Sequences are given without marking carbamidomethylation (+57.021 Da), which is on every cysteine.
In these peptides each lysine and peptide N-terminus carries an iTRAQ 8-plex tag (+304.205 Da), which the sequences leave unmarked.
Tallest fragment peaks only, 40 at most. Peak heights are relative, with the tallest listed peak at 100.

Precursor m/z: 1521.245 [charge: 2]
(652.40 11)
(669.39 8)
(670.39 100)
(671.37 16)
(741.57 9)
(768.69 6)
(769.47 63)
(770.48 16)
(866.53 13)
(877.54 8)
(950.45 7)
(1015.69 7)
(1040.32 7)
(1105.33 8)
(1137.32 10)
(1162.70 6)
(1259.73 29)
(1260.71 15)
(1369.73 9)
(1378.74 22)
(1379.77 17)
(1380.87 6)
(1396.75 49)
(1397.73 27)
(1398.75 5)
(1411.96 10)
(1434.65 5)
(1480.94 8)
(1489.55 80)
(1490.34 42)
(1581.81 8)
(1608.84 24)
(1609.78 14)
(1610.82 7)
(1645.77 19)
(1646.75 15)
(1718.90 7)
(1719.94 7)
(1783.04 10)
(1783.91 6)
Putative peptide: SYDVPPPPM[+15.9949]EPDHPFYSNISK
Assignment confidence: 90%
Elemental formula: C125[13C]14H205N31[15N]2O41S
Calculated monoisotopic mass: 3040.5102 Da
Intensity explained: 66%
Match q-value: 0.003
Neutral mass: 3040.475 Da
Residues whose order the peaks leave open: S1-D3, P7-E10, P11-D12, Y16-K21
Identified fragments: 652.40 b3-H2O; 670.39 b3; 671.37 b3+i; 741.57 a4; 769.47 b4; 770.48 b4+i; 866.53 b5; 1015.69 y6; 1040.32 y15^2; 1137.32 y17^2; 1162.70 y7; 1259.73 y8; 1260.71 y8+i; 1378.74 y9-H2O; 1396.75 y9; 1397.73 y9+i; 1608.84 y11; 1609.78 y11+i; 1645.77 b12; 1646.75 b12+i; 1783.04 b13; 1783.91 b13+i

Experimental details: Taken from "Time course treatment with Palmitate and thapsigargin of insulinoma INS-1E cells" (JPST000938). The sample derives from Rattus rattus. The sample: material: INS-1E insulinoma cells; strain: INS-1E. Protease for the digest: trypsin. Fragmentation: CID; instrument: LTQ Orbitrap Velos. Low-resolution MS/MS; allow 0.5 m/z on fragment masses.